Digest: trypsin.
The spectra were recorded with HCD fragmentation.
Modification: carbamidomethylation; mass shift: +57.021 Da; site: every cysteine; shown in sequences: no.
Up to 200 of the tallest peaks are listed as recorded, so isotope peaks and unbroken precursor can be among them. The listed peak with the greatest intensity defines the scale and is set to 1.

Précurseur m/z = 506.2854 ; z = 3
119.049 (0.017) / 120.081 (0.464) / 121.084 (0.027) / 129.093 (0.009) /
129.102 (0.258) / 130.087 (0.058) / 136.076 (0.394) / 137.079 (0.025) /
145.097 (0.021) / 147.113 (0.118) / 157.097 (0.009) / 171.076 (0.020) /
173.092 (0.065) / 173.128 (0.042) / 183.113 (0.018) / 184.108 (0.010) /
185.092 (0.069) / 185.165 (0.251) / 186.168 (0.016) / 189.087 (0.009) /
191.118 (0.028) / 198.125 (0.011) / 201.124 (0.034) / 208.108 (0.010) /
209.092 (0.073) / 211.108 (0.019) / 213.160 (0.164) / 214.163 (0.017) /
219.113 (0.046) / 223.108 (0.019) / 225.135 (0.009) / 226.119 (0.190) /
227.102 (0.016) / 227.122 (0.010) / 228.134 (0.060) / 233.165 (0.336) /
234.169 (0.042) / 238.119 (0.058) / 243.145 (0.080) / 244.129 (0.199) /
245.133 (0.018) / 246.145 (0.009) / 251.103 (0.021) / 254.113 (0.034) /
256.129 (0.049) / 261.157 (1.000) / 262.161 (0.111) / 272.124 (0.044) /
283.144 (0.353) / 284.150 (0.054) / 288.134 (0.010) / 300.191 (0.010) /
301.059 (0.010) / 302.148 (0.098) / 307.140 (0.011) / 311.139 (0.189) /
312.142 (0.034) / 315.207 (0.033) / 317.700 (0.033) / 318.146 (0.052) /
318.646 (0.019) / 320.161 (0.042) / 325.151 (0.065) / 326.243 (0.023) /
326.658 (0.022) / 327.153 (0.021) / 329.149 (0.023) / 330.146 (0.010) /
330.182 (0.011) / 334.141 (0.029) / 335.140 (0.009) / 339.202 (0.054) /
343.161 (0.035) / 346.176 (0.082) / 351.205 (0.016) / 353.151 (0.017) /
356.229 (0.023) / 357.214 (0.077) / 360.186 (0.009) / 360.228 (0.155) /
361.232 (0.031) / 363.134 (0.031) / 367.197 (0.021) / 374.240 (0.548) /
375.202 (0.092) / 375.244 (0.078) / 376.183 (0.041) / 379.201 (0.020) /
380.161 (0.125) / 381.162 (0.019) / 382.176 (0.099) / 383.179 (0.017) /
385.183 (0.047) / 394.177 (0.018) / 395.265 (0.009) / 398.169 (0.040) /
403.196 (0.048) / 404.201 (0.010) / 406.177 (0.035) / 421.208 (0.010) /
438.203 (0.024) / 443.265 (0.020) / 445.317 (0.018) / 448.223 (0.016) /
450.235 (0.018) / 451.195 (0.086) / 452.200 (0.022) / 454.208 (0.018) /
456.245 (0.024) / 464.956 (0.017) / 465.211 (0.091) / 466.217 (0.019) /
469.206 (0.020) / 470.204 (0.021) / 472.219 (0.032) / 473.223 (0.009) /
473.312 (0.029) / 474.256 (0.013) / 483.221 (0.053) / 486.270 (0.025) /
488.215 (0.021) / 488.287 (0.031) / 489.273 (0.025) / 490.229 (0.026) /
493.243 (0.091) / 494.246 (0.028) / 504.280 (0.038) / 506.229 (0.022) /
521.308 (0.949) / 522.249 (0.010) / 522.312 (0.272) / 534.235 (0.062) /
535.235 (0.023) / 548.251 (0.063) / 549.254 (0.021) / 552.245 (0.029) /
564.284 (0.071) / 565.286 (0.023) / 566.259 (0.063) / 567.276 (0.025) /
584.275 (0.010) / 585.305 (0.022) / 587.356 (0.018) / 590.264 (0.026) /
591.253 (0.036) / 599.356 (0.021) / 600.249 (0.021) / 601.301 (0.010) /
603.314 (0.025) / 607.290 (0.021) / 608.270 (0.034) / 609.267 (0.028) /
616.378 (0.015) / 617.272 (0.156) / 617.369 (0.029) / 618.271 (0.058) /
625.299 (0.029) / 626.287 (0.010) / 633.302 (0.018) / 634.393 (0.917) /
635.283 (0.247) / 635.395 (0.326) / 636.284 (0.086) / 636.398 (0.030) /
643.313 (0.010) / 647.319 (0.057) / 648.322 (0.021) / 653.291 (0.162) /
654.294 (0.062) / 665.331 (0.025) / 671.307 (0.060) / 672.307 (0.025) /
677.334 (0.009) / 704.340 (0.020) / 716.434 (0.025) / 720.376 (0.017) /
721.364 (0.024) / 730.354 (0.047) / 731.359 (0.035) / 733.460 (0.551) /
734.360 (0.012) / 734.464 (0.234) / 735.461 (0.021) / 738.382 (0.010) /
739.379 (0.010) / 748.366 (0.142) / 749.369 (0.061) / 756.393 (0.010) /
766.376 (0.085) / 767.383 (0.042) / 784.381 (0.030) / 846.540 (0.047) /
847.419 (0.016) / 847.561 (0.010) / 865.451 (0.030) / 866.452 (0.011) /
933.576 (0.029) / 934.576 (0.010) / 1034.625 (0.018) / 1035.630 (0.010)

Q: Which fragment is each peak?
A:
mz,ion
147.113,y1
261.157,y2
374.240,y3
521.308,y4
634.393,y5
317.700,y5++
733.460,y6
846.540,y7
933.576,y8
1034.625,y9
311.139,b2
382.176,b3
483.221,b4
584.275,b5
671.307,b6
784.381,b7
129.102,y1-H2O
130.087,y1-NH3
243.145,y2-H2O
244.129,y2-NH3
356.229,y3-H2O
357.214,y3-NH3
504.280,y4-NH3
617.369,y5-NH3
716.434,y6-NH3
465.211,b4-H2O
566.259,b5-H2O
653.291,b6-H2O
766.376,b7-H2O
865.451,b8-H2O
283.144,a2
643.313,a6
756.393,a7
145.097,int. AT-CO
171.076,int. TS-H2O
173.092,int. AT
173.128,int. SI-CO
183.113,int. SI-H2O
185.165,int. IV-CO
189.087,int. TS
191.118,int. FA-CO
201.124,int. SI
213.160,int. IV
219.113,int. FA
228.134,int. LN
300.191,int. SIV
302.148,int. FAT-H2O
320.161,int. FAT
326.243,int. IVL
360.228,int. VLF
375.202,int. FLN
421.208,int. FATT
473.312,int. IVLF
488.287,int. LFLN
120.081,imm F
136.076,imm Y
121.084,imm F M+1
137.079,imm Y M+1
186.168,int. IV-CO M+1
214.163,int. IV M+1
245.133,y2-NH3 M+1
262.161,y2 M+1
284.150,a2 M+1
312.142,b2 M+1
361.232,int. VLF M+1
375.244,y3 M+1
383.179,b3 M+1
466.217,b4-H2O M+1
522.312,y4 M+1
635.395,y5 M+1
636.398,y5 M+2
654.294,b6-H2O M+1
672.307,b6 M+1
734.464,y6 M+1
767.383,b7-H2O M+1
866.452,b8-H2O M+1
934.576,y8 M+1
1035.630,y9 M+1

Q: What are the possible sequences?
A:
  YFATTSIVLFLNK, 99%